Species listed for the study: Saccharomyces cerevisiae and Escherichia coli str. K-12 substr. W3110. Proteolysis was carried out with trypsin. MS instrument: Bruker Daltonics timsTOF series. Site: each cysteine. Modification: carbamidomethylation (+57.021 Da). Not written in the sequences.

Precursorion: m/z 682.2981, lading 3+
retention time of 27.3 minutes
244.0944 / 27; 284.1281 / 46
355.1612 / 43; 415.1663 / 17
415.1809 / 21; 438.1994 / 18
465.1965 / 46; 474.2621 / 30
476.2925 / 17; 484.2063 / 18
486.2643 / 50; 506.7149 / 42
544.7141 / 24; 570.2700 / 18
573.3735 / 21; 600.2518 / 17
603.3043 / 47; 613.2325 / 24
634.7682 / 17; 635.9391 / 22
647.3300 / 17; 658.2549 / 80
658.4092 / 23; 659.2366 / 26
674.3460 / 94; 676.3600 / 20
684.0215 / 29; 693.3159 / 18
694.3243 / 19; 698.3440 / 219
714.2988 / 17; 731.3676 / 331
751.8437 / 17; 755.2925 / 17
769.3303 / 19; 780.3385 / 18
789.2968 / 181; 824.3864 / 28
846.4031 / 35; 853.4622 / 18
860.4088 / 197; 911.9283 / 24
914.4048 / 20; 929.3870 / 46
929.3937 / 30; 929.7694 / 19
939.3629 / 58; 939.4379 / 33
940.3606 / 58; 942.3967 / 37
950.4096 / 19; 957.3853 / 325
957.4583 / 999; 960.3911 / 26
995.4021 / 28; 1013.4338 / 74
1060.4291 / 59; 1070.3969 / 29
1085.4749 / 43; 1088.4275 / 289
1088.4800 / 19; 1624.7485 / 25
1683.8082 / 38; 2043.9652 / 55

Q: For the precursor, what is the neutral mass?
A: 2043.872 Da, calculated as (m/z − 1.00728) × 3.

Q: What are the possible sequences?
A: NENYHMPAMPEGAEEGIR [99%]

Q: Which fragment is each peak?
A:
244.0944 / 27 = b2; 284.1281 / 46 = unknown
355.1612 / 43 = int PEGA; 415.1663 / 17 = int MPEG
415.1809 / 21 = unknown; 438.1994 / 18 = unknown
465.1965 / 46 = unknown; 474.2621 / 30 = y4
476.2925 / 17 = unknown; 484.2063 / 18 = int PEGAE
486.2643 / 50 = unknown; 506.7149 / 42 = unknown
544.7141 / 24 = b9^2; 570.2700 / 18 = unknown
573.3735 / 21 = unknown; 600.2518 / 17 = unknown
603.3043 / 47 = y5; 613.2325 / 24 = unknown
634.7682 / 17 = unknown; 635.9391 / 22 = unknown
647.3300 / 17 = unknown; 658.2549 / 80 = b5
658.4092 / 23 = unknown; 659.2366 / 26 = unknown
674.3460 / 94 = y6; 676.3600 / 20 = unknown
684.0215 / 29 = unknown; 693.3159 / 18 = unknown
694.3243 / 19 = y13^2; 698.3440 / 219 = unknown
714.2988 / 17 = unknown; 731.3676 / 331 = y7
751.8437 / 17 = unknown; 755.2925 / 17 = unknown
769.3303 / 19 = unknown; 780.3385 / 18 = unknown
789.2968 / 181 = b6; 824.3864 / 28 = unknown
846.4031 / 35 = unknown; 853.4622 / 18 = unknown
860.4088 / 197 = y8; 911.9283 / 24 = unknown
914.4048 / 20 = unknown; 929.3870 / 46 = unknown
929.3937 / 30 = a8; 929.7694 / 19 = unknown
939.3629 / 58 = b8-H2O; 939.4379 / 33 = y9-H2O
940.3606 / 58 = b8-NH3; 942.3967 / 37 = unknown
950.4096 / 19 = unknown; 957.3853 / 325 = b8
957.4583 / 999 = y9; 960.3911 / 26 = unknown
995.4021 / 28 = unknown; 1013.4338 / 74 = unknown
1060.4291 / 59 = a9; 1070.3969 / 29 = unknown
1085.4749 / 43 = unknown; 1088.4275 / 289 = b9
1088.4800 / 19 = unknown; 1624.7485 / 25 = unknown
1683.8082 / 38 = unknown; 2043.9652 / 55 = unknown

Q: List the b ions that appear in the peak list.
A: b2, b5, b6, b8 and b9.

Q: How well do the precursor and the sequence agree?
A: Referenced to the computed m/z of 682.2999, the error is -2.6 ppm.

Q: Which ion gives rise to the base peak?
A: m/z 957.4583 represents y9, namely the last 9 residues (PEGAEEGIR), charge 1+.

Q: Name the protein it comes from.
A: Pyruvate dehydrogenase E1 component (aceE, P0AFG9, Escherichia coli), residues 694 to 711.